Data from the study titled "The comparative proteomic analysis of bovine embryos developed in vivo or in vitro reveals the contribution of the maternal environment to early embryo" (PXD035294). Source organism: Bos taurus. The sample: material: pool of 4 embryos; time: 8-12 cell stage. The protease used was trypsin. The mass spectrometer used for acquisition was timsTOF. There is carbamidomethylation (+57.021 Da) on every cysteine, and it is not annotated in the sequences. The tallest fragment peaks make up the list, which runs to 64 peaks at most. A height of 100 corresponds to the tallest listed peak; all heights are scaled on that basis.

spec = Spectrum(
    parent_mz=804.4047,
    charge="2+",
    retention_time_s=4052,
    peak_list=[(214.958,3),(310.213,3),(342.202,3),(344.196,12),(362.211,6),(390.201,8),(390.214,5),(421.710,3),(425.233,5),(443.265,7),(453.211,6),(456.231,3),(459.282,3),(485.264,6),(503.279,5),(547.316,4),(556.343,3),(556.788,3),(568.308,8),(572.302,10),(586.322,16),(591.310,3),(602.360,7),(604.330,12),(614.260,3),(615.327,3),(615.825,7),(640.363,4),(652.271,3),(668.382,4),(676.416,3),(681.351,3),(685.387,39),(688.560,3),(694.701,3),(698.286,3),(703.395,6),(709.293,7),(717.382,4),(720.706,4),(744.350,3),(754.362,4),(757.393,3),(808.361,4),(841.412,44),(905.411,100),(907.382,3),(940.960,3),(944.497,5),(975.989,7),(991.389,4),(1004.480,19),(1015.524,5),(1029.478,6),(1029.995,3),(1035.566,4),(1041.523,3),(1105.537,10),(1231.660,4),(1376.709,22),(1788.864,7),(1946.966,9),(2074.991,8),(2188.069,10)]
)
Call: EIFLTVPVGGGESM[Oxidation]R (99%)
PTMs: oxidation on M14 | Monoisotopic mass: 1606.8025 Da | Precursor error: -4.8 ppm | Bonds covered: 7 of 14 | From protein: Borealin (CDCA8, A4IFM5) | Observed mass: 1606.795 Da | Residues the ladder does not order: E1-F3, G10-R15
Fragment annotation:
652.271	y6
709.293	y7
808.361	y8
905.411	y9
453.211	y9++
1004.480	y10
1105.537	y11
390.201	b3
503.279	b4
604.330	b5
703.395	b6
841.412	y9-CH4SO
1041.523	y11-CH4SO
586.322	b5-H2O
685.387	b6-H2O
362.211	a3